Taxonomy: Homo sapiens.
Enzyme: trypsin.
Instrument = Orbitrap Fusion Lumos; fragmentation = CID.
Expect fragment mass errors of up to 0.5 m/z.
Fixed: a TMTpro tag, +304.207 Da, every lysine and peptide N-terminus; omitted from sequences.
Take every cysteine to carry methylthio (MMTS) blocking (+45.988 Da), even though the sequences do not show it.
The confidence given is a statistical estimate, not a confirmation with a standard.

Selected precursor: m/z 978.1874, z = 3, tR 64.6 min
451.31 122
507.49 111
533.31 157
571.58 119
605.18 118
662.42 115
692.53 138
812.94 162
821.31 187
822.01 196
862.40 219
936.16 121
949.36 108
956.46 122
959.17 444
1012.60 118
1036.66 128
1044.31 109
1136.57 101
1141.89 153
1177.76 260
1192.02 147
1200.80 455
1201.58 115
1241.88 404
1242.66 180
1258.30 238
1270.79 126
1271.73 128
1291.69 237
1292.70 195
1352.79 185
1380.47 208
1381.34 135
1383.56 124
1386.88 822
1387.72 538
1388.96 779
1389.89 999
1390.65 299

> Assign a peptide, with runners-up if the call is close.
1. IDEAESLNDEELEEKEK (99%)

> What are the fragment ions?
451.31 (y1) | 533.31 (b2) | 571.58 (y4^2) | 662.42 (b3) | 692.53 (y6^2) | 821.31 (y8^2) | 862.40 (b5) | 936.16 (y10^2) | 949.36 (b6) | 1012.60 (y3) | 1136.57 (y14^2) | 1141.89 (y4) | 1200.80 (y15^2) | 1241.88 (b16^2) | 1258.30 (y16^2) | 1270.79 (y5) | 1291.69 (b9) | 1292.70 (b9 isotope)